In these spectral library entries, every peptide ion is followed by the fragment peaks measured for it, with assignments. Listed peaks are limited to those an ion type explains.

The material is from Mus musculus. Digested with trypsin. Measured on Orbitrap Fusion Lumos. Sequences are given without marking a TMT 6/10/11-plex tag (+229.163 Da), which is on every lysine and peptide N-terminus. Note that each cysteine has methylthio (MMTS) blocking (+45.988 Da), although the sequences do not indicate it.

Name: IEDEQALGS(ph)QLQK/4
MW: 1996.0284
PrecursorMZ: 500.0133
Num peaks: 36
101.0708 12 Imm-Q
102.0547 16 Imm-E
157.1331 7 int(AL-CO)
171.1125 3 int(LG)
185.1280 4 int(AL)
230.1698 45 cleaved tag
242.1494 4 int(QL)
244.1570 13 y2-NH3 2+
245.0764 8 int(ED)
252.6702 4 y2 2+
315.2591 9 a1
343.2539 31 b1
376.2752 91 y1
407.7523 7 y5-H3PO4 2+
436.2627 16 y6-H3PO4 2+
444.3010 3 a2
472.2958 34 b2
486.3232 7 y2-H2O
487.3070 28 y2-NH3
492.8047 5 y7-H3PO4 2+
504.3337 100 y2
528.3234 4 y8-H3PO4 2+
569.3126 7 b3-H2O
587.3231 93 b3
617.4178 25 y3
688.3708 10 a4
716.3658 50 b4
728.4503 4 y4-NH3
816.4296 4 a5
844.4235 27 b5
871.5191 8 y6-H3PO4
887.4660 3 a6
897.4495 3 b6-H2O
898.4389 6 b6-NH3
915.4604 27 b6
1028.5441 5 b7
Chance of being right: 99%

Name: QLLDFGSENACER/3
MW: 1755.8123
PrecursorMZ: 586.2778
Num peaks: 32
102.0549 9 Imm-E
120.0807 51 Imm-F
175.1188 13 y1
189.0867 3 int(SE-CO)
199.0711 5 int(SE-H2O)
217.0818 6 int(SE)
229.1180 6 int(LD)
230.1700 39 cleaved tag
304.1617 4 y2
358.2288 26 b1
443.3179 3 a2
453.1581 13 y3
471.3126 48 b2
524.1953 15 y4
584.3966 22 b3
621.2113 5 y5-NH3
638.2383 34 y5
699.4235 100 b4
749.2707 6 y6-H2O
750.2545 5 y6-NH3
767.2807 15 y6
846.4921 10 b5
854.3125 18 y7
893.3239 8 y8-H2O
894.3088 6 y8-NH3
903.5121 14 b6
911.3337 32 y8
972.5336 7 b7-H2O
990.5448 4 b7
1058.4010 7 y9
1155.4139 3 y10-H2O
1173.4301 6 y10
Chance of being right: 99%

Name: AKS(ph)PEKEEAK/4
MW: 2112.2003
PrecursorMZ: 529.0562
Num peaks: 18
230.1698 21 cleaved tag
273.2121 2 a1
301.2072 1 b1
329.7361 4 b2 2+
364.2466 48 b3-H3PO4 2+
376.2752 10 y1
413.2349 6 b3 2+
447.3121 3 y2
504.5623 100 precursor-H3PO4 4+
504.8129 46 precursor-H3PO4 4+ 13C
524.5539 13 precursor-H2O 4+
524.8047 3 precursor-NH3 4+
531.8311 5 y5 2+
576.3558 1 y3
635.8749 3 y7-H2O 2+
644.8787 52 y7 2+
679.3874 2 y8-H3PO4 2+
705.3983 2 y4
Chance of being right: 99%